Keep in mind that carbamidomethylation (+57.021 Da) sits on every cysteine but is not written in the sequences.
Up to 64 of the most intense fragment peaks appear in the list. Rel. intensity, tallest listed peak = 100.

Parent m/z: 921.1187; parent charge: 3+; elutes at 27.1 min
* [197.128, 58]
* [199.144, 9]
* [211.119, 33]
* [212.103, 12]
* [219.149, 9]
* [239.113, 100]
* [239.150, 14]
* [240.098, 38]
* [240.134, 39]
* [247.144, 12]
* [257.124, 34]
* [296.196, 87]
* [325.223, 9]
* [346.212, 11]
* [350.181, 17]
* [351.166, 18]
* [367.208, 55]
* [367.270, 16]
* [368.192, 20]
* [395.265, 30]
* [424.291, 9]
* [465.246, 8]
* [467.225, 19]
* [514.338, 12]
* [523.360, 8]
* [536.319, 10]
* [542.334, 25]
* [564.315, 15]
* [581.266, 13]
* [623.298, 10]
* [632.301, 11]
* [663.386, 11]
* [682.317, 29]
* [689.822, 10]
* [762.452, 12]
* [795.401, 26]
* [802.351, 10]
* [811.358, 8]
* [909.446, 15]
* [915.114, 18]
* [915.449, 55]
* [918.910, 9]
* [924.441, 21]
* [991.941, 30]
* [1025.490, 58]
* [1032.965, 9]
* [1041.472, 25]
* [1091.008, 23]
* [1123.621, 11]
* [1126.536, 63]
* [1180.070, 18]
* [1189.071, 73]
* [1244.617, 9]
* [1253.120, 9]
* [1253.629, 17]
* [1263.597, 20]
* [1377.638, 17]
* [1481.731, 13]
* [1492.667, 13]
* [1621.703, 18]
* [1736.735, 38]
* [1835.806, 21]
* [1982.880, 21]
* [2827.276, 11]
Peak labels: {"467.225": "y3+ +YER", "581.266": "y4+ +N", "682.317": "y5+ +T", "795.401": "y6+ +I", "924.441": "y7+ +E", "1025.490": "y8+ +T", "1126.536": "y9+ +T", "1263.597": "y10+ +H", "632.301": "y10++", "1377.638": "y11+ +N", "1492.667": "y12+ +N[Deamidated]", "1621.703": "y13+ +E", "811.358": "y13++", "1736.735": "y14+ +D", "1835.806": "y15+ +V", "1982.880": "y16+ +F", "991.941": "y16++", "1041.472": "y17++ +V", "1091.008": "y18++ +V", "1189.071": "y20++ +PV", "1253.120": "y21++ +K", "257.124": "b2+ +QQ", "623.298": "y10-H2O++", "802.351": "y13-H2O++", "1032.965": "y17-NH3++", "1180.070": "y20-H2O++", "239.113": "b2-H2O+", "240.098": "b2-NH3+", "367.208": "b3-H2O+", "368.192": "b3-NH3+", "465.246": "b4-NH3+", "564.315": "b5-NH3+", "663.386": "b6-NH3+", "762.452": "b7-NH3+", "1123.621": "b10-NH3+", "1481.731": "b13-NH3+", "915.114": "precursor-H2O+++", "915.449": "precursor-NH3+++", "197.128": "int PV", "199.144": "int VV", "219.149": "int VF-CO", "247.144": "int VF", "296.196": "int PVV", "325.223": "int KPV", "346.212": "int VVF", "395.265": "int PVVV", "424.291": "int KPVV", "542.334": "int PVVVF", "1253.629": "y21++ isotope"}
Proposed sequence: QQKPVVVFVDEN[Deamidated]NHTTEITNYER
How sure: 75%
Could also be: QQKPVVVFVDENN[Deamidated]HTTEITNYER - 20%
Localization is not certain.
From protein: Aspartate 1-decarboxylase (panD, A0AAQ2UB08)
Residues: 100-122
Neutral mass: 2760.334 Da

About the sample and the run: Organism(s): Roseburia intestinalis L1-82. Sample details: strain: L1-82; genome: PRJNA30005; medium: YCFA with 0.5% glucose; time: mid-exponential phase. The protease used was trypsin. Peptides were fragmented with HCD and the spectra were recorded on Q Exactive.